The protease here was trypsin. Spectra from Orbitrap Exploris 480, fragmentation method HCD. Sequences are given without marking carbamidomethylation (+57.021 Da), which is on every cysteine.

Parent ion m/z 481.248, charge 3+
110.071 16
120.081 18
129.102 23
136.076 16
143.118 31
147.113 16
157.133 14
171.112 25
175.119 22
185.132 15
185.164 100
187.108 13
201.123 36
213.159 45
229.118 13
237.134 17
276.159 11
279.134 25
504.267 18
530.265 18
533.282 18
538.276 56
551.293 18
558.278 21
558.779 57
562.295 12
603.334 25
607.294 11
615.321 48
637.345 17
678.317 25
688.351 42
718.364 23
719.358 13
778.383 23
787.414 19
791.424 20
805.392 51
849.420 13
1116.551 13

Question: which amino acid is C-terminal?
Lysine, written K.

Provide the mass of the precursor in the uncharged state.
1440.722 Da, i.e. (m/z − 1.00728) × 3.

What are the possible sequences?
VHGPFVSDVEVEK (confident)

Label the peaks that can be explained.
110.071: imm H
120.081: imm F
129.102: y1-H2O+
147.113: y1+
237.134: b2+
504.267: y4+
538.276: b5+
603.334: y5+
637.345: b6+
718.364: y6+
805.392: y7+
Looks chimeric with: VILGGGSAVHQFTR, charge 3, m/z 481.27; its peaks: y1+ 175.119, b2+ 213.159, y4+ 551.293, y5+ 688.351, y6+ 787.414, y11+ 1116.551